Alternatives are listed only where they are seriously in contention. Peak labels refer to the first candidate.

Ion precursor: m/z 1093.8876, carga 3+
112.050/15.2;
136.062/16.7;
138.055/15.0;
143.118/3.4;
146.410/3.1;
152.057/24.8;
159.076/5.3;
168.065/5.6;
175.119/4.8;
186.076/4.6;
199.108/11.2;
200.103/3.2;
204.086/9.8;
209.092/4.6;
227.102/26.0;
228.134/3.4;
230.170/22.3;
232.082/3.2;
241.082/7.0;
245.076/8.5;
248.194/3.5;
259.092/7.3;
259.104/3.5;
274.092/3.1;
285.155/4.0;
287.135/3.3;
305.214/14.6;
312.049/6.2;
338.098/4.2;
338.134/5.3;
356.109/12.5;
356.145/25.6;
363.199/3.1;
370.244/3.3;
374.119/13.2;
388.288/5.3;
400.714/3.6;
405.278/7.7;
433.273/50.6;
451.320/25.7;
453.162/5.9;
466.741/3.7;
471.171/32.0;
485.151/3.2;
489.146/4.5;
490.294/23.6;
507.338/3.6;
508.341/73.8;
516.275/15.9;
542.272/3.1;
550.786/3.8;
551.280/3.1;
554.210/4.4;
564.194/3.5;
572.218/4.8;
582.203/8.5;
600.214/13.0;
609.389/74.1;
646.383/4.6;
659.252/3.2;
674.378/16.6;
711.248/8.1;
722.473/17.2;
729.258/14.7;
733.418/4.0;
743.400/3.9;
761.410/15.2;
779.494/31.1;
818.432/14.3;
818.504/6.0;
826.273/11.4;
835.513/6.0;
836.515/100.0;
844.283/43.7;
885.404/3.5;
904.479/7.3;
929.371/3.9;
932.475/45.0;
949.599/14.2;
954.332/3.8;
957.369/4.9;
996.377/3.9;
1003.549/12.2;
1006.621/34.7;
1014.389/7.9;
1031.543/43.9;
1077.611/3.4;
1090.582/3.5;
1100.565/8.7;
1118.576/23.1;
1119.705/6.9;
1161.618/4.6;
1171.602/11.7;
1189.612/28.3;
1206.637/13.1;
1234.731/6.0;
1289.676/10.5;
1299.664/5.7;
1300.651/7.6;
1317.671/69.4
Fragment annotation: 159.076 int(SA), 199.108 int(PE-CO), 200.103 int(AQ), 209.092 int(PE-H2O), 227.102 int(PE), 228.134 int(GIG), 241.082 int(EE-H2O), 245.076 int(ED), 259.092 int(EE), 259.104 int(SGN), 285.155 int(GIGG), 287.135 int(SAQ), 305.214 intact tag, 338.134 int(PEE-H2O), 356.109 int(EED-H2O), 356.145 int(PEE), 374.119 int(EED), 405.278 a1, 433.273 b1, 451.320 y1, 471.171 int(PEED), 489.146 int(DEED), 490.294 b2, 508.341 y2, 600.214 int(PEEDE), 609.389 y3, 646.383 a4, 674.378 b4, 722.473 y4, 729.258 int(PEEDEE), 733.418 a5, 743.400 b5-H2O, 761.410 b5, 779.494 y5, 818.432 b6, 818.504 y6-H2O, 836.515 y6, 904.479 a7, 932.475 b7, 949.599 y7, 1003.549 a8, 1006.621 y8, 1031.543 b8, 1090.582 a9, 1100.565 b9-H2O, 1118.576 b9, 1119.705 y9, 1161.618 a10, 1171.602 b10-H2O, 1189.612 b10, 1234.731 y10, 1289.676 a11, 1299.664 b11-H2O, 1300.651 b11-NH3, 1317.671 b11
ID: [+304.2071]-QGPSSGNVSAQPEEDEEDLGIGGLTGK[+304.2071] (confidence 99%)
Modified residues: a TMTpro tag on the N-terminus and a TMTpro tag on K27 | Chemical formula: C125[13C]14H225N33[15N]4O53 | Monoisotopic mass: 3278.6400 Da | Mass error: +0.3 ppm | From protein: Gamma-tubulin complex component 4 (TUBGCP4, Q9UGJ1) | Residues: 207-233 | Protein's organism: Homo sapiens | Residues whose order the peaks leave open: P3-S4, P12-E17

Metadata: organism=Homo sapiens. The digestion used trypsin. Fragment spectra were generated by HCD and measured on Orbitrap Exploris 480.